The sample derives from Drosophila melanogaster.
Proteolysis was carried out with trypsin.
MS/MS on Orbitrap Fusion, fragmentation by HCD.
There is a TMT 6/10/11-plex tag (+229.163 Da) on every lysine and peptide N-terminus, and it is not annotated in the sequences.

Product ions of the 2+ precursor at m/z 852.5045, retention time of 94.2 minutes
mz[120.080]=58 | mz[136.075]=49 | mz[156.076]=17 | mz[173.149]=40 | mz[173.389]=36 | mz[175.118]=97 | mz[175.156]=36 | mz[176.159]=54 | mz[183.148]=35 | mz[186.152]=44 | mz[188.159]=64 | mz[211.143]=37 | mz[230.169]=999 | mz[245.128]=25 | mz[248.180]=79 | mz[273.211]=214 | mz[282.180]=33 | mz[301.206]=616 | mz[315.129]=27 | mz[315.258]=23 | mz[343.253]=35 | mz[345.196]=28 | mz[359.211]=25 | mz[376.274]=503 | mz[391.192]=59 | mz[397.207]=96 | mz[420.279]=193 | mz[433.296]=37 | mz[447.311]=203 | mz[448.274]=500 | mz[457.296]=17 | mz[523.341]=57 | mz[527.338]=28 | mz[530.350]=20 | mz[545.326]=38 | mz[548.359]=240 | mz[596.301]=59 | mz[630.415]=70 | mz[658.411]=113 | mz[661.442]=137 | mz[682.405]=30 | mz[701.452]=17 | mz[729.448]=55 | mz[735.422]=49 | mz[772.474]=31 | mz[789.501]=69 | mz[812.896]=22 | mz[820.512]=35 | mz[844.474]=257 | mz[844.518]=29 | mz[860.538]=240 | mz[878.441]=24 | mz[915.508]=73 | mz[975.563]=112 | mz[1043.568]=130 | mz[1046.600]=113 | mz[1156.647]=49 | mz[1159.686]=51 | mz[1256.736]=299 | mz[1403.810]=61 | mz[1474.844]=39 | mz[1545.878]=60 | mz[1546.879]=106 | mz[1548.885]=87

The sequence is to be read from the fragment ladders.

The neutral mass of the precursor (m/z 852.5045, 2+) is 1702.994 Da.

From the C-terminus, the y series, with water plus one proton (19.018) as its origin:
y1 376.274: +357.256 = K(+229.16)
y2 447.311: +71.037 = A
y3 548.359: +101.048 = T
y4 661.442: +113.083 = L/I
y5 789.501: +128.059 = Q
y6 860.538: +71.037 = A
y7 975.563: +115.025 = D
y8 1046.600: +71.037 = A
y9 1159.686: +113.086 = L/I
y10 1256.736: +97.050 = P
y11 1403.810: +147.074 = F
MH+ exceeds the last y ion by 300.19, corresponding to A with the terminal +229.16

Take a proton (1.007) as the start and read the b series from the N-terminus:
b1 301.206: +300.199 = A with the terminal +229.16
b2 448.274: +147.068 = F
b3 545.326: +97.052 = P
b4 658.411: +113.085 = L/I
b5 729.448: +71.037 = A
b6 844.474: +115.026 = D
b7 915.508: +71.034 = A
b8 1043.568: +128.060 = Q
b9 1156.647: +113.079 = L/I
Gap between the last b ion and the whole peptide (MH+, less water): 529.34 = an open gap

The match is AFPLADAQLTAK (calculated mass 1703.002 Da). The ladders do not distinguish L from I.

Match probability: 0.99
Explained peaks: 120.080 -> immonium F | 183.148 -> int. PL-CO | 211.143 -> int. PL | 230.169 -> tag ion | 245.128 -> int. FP | 273.211 -> a1 | 282.180 -> int. PLA | 301.206 -> b1 | 315.129 -> int. DAQ | 376.274 -> y1 | 397.207 -> int. PLAD | 420.279 -> a2 | 447.311 -> y2 | 448.274 -> b2 | 530.350 -> y3-H2O | 545.326 -> b3 | 548.359 -> y3 | 596.301 -> int. PLADAQ | 630.415 -> a4 | 658.411 -> b4 | 661.442 -> y4 | 701.452 -> a5 | 729.448 -> b5 | 772.474 -> y5-NH3 | 789.501 -> y5 | 844.474 -> b6 | 860.538 -> y6 | 915.508 -> b7 | 975.563 -> y7 | 1043.568 -> b8 | 1046.600 -> y8 | 1156.647 -> b9 | 1159.686 -> y9 | 1256.736 -> y10 | 1403.810 -> y11